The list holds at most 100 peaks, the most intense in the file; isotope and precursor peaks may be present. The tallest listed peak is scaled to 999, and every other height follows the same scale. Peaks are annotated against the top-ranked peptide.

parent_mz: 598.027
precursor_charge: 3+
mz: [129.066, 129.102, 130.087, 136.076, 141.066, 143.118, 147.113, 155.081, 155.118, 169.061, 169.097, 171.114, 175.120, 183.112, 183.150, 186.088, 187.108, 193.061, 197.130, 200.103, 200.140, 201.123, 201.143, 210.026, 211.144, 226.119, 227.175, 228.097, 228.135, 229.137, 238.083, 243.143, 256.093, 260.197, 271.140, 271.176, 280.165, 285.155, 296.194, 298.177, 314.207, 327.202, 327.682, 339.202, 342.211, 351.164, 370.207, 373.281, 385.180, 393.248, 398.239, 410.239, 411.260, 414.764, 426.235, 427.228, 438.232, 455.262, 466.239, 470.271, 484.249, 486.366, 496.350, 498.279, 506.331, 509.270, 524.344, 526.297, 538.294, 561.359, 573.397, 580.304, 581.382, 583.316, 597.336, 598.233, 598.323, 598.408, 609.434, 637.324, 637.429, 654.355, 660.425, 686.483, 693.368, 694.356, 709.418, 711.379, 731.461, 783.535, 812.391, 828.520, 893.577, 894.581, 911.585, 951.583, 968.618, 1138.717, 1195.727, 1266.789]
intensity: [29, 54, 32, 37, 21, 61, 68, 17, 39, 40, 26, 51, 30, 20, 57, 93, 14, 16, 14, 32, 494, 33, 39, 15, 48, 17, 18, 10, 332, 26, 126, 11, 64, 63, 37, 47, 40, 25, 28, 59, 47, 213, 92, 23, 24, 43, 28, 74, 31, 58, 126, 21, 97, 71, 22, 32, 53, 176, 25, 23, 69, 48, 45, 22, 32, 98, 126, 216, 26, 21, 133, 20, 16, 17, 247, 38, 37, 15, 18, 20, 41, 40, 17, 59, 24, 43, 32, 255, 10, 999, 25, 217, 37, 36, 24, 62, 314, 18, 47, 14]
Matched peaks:
m/z 147.11: y1
m/z 260.20: y2
m/z 373.28: y3
m/z 486.37: y4
m/z 573.40: y5
m/z 686.48: y6
m/z 783.54: y7
m/z 911.59: y8
m/z 968.62: y9
m/z 1138.72: y11
m/z 1195.73: y12
m/z 1266.79: y13
m/z 129.07: b1
m/z 228.14: b2
m/z 327.20: b3
m/z 398.24: b4
m/z 455.26: b5
m/z 526.30: b6
m/z 654.36: b8
m/z 711.38: b9
m/z 129.10: y1-H2O
m/z 130.09: y1-NH3
m/z 893.58: y8-H2O
m/z 951.58: y9-NH3
m/z 561.36: y11-NH3++
m/z 693.37: b9-H2O
m/z 200.14: a2
m/z 143.12: int VA-CO
m/z 171.11: int VA
m/z 183.11: int LS-H2O
m/z 183.15: int PL-CO
m/z 186.09: int GQ
m/z 200.10: int AGA
m/z 201.12: int LS
m/z 211.14: int PL
m/z 226.12: int QP
m/z 227.18: int LL
m/z 271.14: int AGAA
m/z 280.17: int PLS-H2O
m/z 285.16: int GGIG
m/z 296.19: int LSL-H2O
m/z 298.18: int PLS
m/z 314.21: int LSL
m/z 339.20: int QPL
m/z 411.26: int PLSL
m/z 426.24: int QPLS
m/z 524.34: int PLSLL
m/z 637.43: int PLSLLL
m/z 201.14: a2 iso1
m/z 229.14: b2 iso1
m/z 894.58: y8-H2O iso1
Top hit: [+57.0215]-AVVAGAAGGIGQPLSLLLK
Match confidence: fairly confident, 90%
Runners-up: nothing close
Mods: carbamidomethylation on the N-terminus | Formula: C81H142N22O23 | Calculated mass: 1791.0618 Da | Precursor neutral mass: 1791.059 Da | Order not fixed by the main ion series: none

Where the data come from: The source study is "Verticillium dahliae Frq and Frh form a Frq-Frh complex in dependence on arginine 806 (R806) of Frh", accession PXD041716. Organism of origin: Verticillium dahliae JR2. Digest: trypsin. Mass spectrometer: Q Exactive HF. Processing: isotope clusters collapsed and converted to charge 1; other peaks left as measured.